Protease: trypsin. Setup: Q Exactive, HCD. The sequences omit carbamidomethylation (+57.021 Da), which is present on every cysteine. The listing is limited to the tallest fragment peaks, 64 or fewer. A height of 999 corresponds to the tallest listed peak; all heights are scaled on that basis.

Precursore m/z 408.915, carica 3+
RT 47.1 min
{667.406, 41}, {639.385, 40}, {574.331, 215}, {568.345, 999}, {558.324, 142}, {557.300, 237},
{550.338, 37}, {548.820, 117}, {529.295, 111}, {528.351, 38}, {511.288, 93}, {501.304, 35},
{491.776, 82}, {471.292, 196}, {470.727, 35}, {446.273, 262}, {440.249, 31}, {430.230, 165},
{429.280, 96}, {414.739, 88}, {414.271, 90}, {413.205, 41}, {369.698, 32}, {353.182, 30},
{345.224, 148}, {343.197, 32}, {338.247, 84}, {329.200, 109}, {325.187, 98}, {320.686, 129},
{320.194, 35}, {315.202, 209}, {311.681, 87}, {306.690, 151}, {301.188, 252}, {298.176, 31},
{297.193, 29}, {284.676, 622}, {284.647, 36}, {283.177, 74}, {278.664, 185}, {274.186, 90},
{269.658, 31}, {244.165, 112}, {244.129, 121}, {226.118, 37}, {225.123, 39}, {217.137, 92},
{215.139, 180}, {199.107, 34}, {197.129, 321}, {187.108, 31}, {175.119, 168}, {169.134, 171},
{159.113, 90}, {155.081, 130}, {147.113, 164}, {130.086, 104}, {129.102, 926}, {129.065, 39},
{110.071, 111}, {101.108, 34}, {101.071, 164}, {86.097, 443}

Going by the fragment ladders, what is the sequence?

The precursor is at m/z 408.915, its charge is 3+, and its neutral mass is 1223.723 Da.

Stepping through the y ions from the C-terminus, beginning from water plus a proton (19.018):
y1 147.113: +128.095 = K
y2 244.165: +97.052 = P
y3 301.188: +57.023 = G
y4 414.271: +113.083 = L/I
y5 471.292: +57.021 = G
y6 568.345: +97.053 = P
MH+ exceeds the last y ion by 656.39, corresponding to unidentified residues

b series, read from the N-terminus, beginning at a proton (1.007):
b 315.202: +314.195 = unidentified residues
b 430.230: +115.028 = D
b 558.324: +128.094 = K

The complement of y 568.345 lies 99.07 from b 558.324: V

Sequence with mass gaps: {314.195}DKVPGLGPK. L = Leu or Ile.

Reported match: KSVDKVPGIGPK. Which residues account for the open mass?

314.195 = KSV (calculated 314.195)
Whole peptide: calculated 1223.724 Da, measured 1223.723.

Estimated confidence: firm
Fragment ions: 147.11 is y1 | 244.17 is y2 | 301.19 is y3 | 414.27 is y4 | 471.29 is y5 | 568.35 is y6 | 284.68 is y6(2+) | 548.82 is y11(2+) | 315.20 is b3 | 430.23 is b4 | 558.32 is b5 | 329.20 is b6(2+) | 129.10 is y1-H2O | 130.09 is y1-NH3 | 283.18 is y3-H2O | 199.11 is b2-NH3 | 297.19 is b3-H2O | 298.18 is b3-NH3 | 413.21 is b4-NH3 | 639.39 is b6-H2O | 320.19 is b6-H2O(2+) | 320.69 is b6-NH3(2+) | 101.11 is a1 | 155.08 is internal PG | 159.11 is internal SV-CO | 169.13 is internal VP-CO | 187.11 is internal SV | 197.13 is internal VP | 244.13 is internal DK | 325.19 is internal PGIG | 343.20 is internal VDK | 440.25 is internal DKVP | 86.10 is imm L/I